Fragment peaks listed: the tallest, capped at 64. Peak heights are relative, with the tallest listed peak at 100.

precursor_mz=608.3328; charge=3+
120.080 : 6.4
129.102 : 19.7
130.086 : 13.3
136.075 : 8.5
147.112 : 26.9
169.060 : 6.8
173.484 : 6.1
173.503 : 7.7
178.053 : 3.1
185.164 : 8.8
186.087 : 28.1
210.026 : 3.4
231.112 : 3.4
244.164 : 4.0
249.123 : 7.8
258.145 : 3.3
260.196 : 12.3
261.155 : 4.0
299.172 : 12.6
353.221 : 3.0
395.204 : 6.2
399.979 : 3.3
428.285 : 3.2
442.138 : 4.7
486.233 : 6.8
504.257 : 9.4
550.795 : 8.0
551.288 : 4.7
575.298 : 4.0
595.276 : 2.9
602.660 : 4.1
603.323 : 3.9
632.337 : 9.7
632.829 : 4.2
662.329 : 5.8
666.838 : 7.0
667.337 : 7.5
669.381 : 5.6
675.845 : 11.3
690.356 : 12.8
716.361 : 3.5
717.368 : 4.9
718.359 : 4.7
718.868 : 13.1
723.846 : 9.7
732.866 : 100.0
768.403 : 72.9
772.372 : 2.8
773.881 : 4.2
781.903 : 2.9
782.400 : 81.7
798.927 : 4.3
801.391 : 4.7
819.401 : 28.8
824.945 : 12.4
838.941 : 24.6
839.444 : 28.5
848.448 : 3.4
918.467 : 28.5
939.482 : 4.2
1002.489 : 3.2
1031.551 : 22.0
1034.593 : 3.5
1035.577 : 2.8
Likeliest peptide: AREEFRPTIYSNVIK - 99%
Formula: C82H131N23O24 | Theoretical neutral mass: 1821.9737 Da | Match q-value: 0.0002 | From protein: Guanine nucleotide-binding protein subunit alpha-13 (Gna13, P27601) | Organism: Mus musculus | Observed mass: 1821.977 Da | Order not fixed by the main ion series: A1-E4, F5-R6, P7-I9
Ions assigned: immonium F 120.080, y1-H2O 129.102, y1-NH3 130.086, immonium Y 136.075, y1 147.112, y2 260.196, b6++ 395.204, b4 486.233, b9++ 550.795, prec-NH3+++ 602.660, b10++ 632.337, b11-H2O++ 666.838, b11-NH3++ 667.337, y11++ 669.381, b11++ 675.845, b12++ 732.866, b6-NH3 772.372, b13-NH3++ 773.881, b13++ 782.400, b14++ 838.941, b14++ isotope 839.444, y9 1034.593

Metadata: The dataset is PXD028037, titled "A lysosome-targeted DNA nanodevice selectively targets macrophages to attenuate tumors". Taxon: Mus musculus. Digestion enzyme: trypsin. Run on Orbitrap Fusion Lumos, fragmented with HCD.